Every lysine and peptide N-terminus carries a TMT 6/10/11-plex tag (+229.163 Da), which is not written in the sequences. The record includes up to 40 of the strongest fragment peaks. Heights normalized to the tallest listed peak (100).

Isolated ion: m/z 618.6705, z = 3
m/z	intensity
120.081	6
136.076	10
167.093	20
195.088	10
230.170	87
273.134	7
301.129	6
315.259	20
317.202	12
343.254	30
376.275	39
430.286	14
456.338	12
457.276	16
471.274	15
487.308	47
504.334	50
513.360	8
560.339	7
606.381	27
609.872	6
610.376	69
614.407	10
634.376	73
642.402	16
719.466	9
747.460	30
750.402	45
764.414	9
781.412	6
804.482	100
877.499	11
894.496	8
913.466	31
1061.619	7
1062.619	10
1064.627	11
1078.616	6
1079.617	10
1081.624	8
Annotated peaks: y1 at 376.275, y2 at 504.334, y4 at 750.402, y5 at 913.466, b1 at 317.202, b2 at 430.286, b3 at 487.308, b4 at 634.376, b5 at 747.460, b6 at 804.482, b7(2+) at 471.274, a4 at 606.381, a5 at 719.466, internal-GH-28 at 167.093, internal-GH at 195.088, internal-HY-28 at 273.134, internal-HY at 301.129, imm F at 120.081, imm Y at 136.076, cleaved tag at 230.170
Likeliest peptide: SIGFIGHYMDQK, probability 99%
Modifications: only the fixed ones
Monoisotopic mass: 1852.9911 Da
Error: -0.8 ppm
Matched intensity: 69%
Bonds covered: 10 of 11
Order not shown by the fragments: M9-D10

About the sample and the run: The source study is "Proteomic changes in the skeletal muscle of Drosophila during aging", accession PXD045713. Sampled organism(s): Drosophila melanogaster. The proteins underwent trypsin digestion. Fragmentation by HCD; spectra measured on Orbitrap Fusion.